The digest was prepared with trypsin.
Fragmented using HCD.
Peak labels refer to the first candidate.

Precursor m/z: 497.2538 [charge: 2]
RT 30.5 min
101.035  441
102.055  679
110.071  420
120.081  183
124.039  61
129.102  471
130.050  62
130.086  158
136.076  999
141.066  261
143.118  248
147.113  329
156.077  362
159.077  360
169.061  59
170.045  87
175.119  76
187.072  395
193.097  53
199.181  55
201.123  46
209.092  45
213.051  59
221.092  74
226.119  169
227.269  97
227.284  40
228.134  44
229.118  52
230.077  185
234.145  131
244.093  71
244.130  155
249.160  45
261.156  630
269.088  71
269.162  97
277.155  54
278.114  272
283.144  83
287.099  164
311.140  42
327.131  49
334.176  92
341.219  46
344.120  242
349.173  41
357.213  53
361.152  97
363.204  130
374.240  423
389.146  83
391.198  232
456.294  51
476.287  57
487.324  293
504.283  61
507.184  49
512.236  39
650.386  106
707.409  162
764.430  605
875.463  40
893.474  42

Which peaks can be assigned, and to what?
147.11 y1 | 261.16 y2 | 374.24 y3 | 487.32 y4 | 650.39 y5 | 707.41 y6 | 764.43 y7 | 893.47 y8 | 101.04 b1 | 230.08 b2 | 287.10 b3 | 344.12 b4 | 507.18 b5 | 129.10 y1-H2O | 130.09 y1-NH3 | 244.13 y2-NH3 | 357.21 y3-NH3 | 875.46 y8-H2O | 269.09 b3-H2O | 159.08 int EG-CO | 169.06 int EG-H2O | 187.07 int EG | 193.10 int GY-CO | 221.09 int GY | 228.13 int LN | 244.09 int EGG | 249.16 int YL-CO | 277.16 int YL | 278.11 int GGY | 334.18 int GYL | 341.22 int LLN | 391.20 int GGYL | 504.28 int YLLN | 102.06 Imm-E | 136.08 Imm-Y

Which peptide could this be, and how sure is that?
(carb)-GEGGYLLNK [90%]

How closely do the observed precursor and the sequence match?
The computed m/z is 497.2536; the error is therefore +0.3 ppm.

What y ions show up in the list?
y1, y2, y3, y4, y5, y6, y7 and y8.